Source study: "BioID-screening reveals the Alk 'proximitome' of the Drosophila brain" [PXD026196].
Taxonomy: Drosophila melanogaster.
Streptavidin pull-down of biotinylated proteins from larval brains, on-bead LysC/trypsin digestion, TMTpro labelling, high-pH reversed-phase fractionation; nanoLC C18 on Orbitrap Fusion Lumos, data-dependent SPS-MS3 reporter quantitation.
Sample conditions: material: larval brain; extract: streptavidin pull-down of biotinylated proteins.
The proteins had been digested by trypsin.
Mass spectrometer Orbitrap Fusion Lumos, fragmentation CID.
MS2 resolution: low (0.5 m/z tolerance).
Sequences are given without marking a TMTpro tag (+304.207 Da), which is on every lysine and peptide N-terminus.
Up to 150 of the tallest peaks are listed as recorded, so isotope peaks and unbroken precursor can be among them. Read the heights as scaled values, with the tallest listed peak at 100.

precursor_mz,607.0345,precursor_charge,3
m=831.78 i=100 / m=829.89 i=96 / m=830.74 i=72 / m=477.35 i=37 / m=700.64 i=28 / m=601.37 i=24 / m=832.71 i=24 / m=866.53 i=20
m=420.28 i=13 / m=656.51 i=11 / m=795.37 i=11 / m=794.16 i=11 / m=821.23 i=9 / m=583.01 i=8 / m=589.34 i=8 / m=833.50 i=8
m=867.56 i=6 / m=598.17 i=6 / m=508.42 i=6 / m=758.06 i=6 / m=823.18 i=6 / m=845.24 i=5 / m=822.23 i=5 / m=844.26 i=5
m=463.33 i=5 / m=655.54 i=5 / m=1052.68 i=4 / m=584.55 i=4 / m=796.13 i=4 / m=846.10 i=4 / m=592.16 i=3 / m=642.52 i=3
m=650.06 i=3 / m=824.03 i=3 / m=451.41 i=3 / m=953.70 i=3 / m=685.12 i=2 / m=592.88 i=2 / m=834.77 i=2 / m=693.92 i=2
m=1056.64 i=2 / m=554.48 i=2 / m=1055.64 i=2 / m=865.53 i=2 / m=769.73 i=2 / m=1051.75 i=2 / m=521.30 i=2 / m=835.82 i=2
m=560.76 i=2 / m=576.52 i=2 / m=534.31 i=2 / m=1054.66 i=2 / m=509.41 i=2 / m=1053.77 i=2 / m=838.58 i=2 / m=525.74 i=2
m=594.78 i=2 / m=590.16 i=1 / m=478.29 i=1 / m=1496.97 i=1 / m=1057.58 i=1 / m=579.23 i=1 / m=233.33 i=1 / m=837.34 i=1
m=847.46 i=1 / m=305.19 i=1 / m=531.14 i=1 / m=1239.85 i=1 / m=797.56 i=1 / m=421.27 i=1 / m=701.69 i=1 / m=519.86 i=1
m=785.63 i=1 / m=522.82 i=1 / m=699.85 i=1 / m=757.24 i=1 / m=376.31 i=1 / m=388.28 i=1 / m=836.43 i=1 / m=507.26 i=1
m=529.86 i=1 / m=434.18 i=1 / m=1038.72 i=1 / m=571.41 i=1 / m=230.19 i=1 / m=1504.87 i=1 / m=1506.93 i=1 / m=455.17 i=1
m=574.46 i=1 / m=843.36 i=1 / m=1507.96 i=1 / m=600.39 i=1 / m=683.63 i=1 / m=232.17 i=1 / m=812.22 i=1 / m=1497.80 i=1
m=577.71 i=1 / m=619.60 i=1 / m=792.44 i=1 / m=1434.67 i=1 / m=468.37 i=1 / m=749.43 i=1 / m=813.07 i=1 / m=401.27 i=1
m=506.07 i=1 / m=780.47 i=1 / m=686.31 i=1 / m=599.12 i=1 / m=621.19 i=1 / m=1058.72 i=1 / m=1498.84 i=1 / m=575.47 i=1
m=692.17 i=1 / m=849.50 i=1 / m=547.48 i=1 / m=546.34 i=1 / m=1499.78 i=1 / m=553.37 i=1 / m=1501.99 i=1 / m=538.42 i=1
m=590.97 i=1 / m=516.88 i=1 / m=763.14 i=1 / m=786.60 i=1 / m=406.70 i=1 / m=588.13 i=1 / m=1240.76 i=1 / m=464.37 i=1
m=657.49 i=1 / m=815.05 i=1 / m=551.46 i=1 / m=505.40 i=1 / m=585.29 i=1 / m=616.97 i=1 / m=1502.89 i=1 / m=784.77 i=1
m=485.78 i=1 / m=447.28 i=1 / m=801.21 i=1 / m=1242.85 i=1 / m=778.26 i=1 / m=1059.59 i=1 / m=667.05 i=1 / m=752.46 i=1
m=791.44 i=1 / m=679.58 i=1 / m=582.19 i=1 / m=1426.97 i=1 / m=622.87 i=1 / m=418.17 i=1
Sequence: DTKPNFGK (0.99)
PTMs: only the fixed ones
Molecular formula: C64[13C]21H138N14[15N]6O22
Calculated monoisotopic mass: 1818.0821 Da
Error: -0.2 ppm
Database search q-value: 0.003
Measured neutral mass: 1818.082 Da
Stretches of unproven order: P4-N5
What each peak is:
  420.28 b(1)
  421.27 b(1) iso1
  451.41 y(1)
  477.35 b(3)^2
  508.42 y(2)
  509.41 y(2) iso1
  583.01 b(5)^2
  601.37 p-H2O^3
  650.06 y(6)^2
  655.54 y(3)
  656.51 b(6)^2
  685.12 b(7)^2
  700.64 y(7)^2
  866.53 y(5)
  867.56 y(5) iso1
  953.70 b(3)